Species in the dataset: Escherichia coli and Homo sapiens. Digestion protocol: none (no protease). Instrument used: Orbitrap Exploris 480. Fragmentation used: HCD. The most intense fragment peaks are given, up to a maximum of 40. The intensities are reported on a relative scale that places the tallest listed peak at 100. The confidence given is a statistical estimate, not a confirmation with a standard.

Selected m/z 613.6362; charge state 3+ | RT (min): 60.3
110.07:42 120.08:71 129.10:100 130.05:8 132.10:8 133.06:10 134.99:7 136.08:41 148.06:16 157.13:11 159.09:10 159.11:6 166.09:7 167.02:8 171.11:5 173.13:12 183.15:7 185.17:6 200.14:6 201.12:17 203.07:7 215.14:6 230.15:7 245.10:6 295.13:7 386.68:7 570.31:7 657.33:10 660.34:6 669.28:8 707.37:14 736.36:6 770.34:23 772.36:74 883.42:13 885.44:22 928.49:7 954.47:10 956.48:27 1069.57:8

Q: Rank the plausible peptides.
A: DIRGQSDIAITKDMFE
Match confidence: very strong

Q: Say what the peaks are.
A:
120.08  F immonium
130.05  y1-H2O
148.06  y1
201.12  a2
203.07  int. SD
215.14  int. IT
230.15  int. TK
295.13  y2
386.68  b7 2+
570.31  b5
657.33  b6
707.37  b13 2+
770.34  y6
772.36  b7
883.42  y7
885.44  b8
928.49  a9
954.47  y8
956.48  b9
1069.57  b10